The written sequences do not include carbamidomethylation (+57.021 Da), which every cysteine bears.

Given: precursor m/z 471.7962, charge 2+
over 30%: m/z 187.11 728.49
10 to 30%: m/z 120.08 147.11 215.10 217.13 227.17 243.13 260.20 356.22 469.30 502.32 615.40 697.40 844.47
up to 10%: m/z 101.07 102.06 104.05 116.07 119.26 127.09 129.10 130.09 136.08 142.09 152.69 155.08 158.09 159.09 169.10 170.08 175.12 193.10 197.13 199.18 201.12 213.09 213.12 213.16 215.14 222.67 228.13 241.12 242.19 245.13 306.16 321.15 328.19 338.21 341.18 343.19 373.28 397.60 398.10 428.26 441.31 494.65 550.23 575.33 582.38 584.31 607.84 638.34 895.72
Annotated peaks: y1 +K at 147.11 | y2 +L at 260.20 | y3 +L at 373.28 | y4 +E at 502.32 | y5 +I at 615.40 | y6 +I at 728.49 | b2 +DV at 215.10 | b3 +I at 328.19 | y1-H2O at 129.10 | y1-NH3 at 130.09 | y2-H2O at 242.19 | a2 at 187.11 | int II-CO at 199.18 | int VI at 213.16 | int IE-CO at 215.14 | int II at 227.17 | int IE at 243.13 | int IIE-H2O at 338.21 | int IIE at 356.22 | int IIEL at 469.30 | immonium E at 102.06
Ranking: {"DVIIELLK": 0.90, "DVILELLK": 0.10}
Formula: C44H79N9O13; Calculated monoisotopic mass: 941.5797 Da; Explained intensity: 61%; Backbone bonds with an ion: 6 of 7; Precursor neutral mass: 941.578 Da; Residues the ladder does not order: D1-V2

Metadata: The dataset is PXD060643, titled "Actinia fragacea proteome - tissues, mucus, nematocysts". In terms of species, the sample is from Actinia fragacea. Recorded for this sample: material: nematocysts; extract: SDT buffer protein extract, trypsin digest. Digest: trypsin. Instrument: Q Exactive HF.